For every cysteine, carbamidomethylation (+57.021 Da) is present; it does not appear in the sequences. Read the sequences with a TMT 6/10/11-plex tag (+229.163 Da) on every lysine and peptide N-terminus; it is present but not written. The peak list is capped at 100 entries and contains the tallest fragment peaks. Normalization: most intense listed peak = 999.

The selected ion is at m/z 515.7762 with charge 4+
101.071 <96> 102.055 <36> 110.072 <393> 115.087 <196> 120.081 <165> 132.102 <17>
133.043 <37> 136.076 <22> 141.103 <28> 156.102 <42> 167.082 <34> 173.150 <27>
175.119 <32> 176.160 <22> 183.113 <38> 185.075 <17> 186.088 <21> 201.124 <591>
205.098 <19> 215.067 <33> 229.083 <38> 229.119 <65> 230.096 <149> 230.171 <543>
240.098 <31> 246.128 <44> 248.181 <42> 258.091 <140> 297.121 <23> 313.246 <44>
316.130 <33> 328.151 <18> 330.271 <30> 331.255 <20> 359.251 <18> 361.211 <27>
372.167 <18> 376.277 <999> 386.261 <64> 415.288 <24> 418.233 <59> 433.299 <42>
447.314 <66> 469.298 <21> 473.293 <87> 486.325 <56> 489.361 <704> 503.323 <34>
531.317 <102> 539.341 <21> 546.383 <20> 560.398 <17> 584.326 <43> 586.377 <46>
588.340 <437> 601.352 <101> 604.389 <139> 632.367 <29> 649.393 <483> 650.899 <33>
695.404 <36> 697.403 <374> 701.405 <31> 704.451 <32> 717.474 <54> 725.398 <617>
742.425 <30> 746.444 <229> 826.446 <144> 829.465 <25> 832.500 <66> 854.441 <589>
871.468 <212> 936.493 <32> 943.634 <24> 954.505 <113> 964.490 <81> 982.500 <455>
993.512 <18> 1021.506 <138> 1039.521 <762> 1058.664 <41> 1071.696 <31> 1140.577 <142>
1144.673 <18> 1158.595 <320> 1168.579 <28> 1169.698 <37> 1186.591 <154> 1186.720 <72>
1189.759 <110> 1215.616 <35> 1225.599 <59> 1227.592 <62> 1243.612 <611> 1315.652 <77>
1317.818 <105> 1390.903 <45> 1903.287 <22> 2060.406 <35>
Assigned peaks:
y1: 376.277
b8: 1039.521
y2: 489.361
b5: 725.398
b10: 1243.612
b6: 854.441
cleaved tag: 230.171
y3: 649.393
b7: 982.500
b4: 588.340
imm. H: 110.072
a5: 697.403
a9: 1158.595
y4: 746.444
imm. F: 120.081
b9: 1186.591
internal-PC-CO: 230.096
a6: 826.446
internal-PC: 258.091
b8-H2O: 1021.506
a7: 954.505
b3: 531.317
imm. Q: 101.071
b7-H2O: 964.490
b10-H2O: 1225.599
b2: 418.233
imm. C(cam): 133.043
imm. E: 102.055
a10: 1215.616
a3: 503.323
y3-NH3: 632.367
b9-H2O: 1168.579
b1: 361.211
internal-QG: 186.088
internal-GF: 205.098
y1-NH3: 359.251
Rank 1: MGLGHEQGFGAPCLK, probability 99%
Modifications: only the fixed ones; Elemental formula: C85[13C]8H148N22[15N]2O24S2; Theoretical neutral mass: 2059.0749 Da; Precursor mass error: +0.4 ppm; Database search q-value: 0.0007; Source protein: Testin (TES, Q9UGI8); Residues: 10-24; Species: Homo sapiens; Residues the ladder does not order: none

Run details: Organism: Homo sapiens. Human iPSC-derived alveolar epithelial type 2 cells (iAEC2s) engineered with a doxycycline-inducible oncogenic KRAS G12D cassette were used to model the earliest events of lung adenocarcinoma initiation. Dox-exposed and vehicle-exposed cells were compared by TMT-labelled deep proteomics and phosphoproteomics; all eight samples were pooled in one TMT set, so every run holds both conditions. Experimental condition: strain: iPSC line with NKX2-1 GFP and SFTPC tdTomato reporters; material: iPSC-derived alveolar epithelial type 2 cells; genotype: doxycycline-inducible KRAS G12D in AAVS1; extract: whole proteome; tmt mix: doxycycline vs vehicle. The peptides result from digestion with trypsin. Instrument of acquisition: Q Exactive HF-X. Multiply charged fragments may be listed at their singly charged m/z, since the data were charge-deconvoluted.